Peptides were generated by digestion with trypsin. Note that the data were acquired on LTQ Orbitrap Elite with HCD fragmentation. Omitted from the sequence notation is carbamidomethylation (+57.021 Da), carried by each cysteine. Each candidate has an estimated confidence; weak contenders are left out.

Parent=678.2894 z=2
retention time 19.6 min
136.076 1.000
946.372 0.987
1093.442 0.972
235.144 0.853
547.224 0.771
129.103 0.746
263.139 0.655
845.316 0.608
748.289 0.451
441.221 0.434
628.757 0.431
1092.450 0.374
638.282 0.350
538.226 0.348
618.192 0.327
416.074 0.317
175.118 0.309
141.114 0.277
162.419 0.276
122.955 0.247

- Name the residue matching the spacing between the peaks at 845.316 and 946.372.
  The gap amounts to 101.056; the matching residue is threonine (T) at residue mass 101.048.

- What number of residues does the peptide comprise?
  10 amino acid residues.

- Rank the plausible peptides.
  #1 VYFTCEDHER [99%]

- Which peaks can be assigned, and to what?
  - imm Y, 136.08
- y1, 175.12
- a2, 235.14
- b2, 263.14
- y3, 441.22
- y8-H2O++, 538.23
- y8++, 547.22
- y9++, 628.76
- y6, 845.32
- y7, 946.37
- y8, 1093.44

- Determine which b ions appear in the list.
  b2.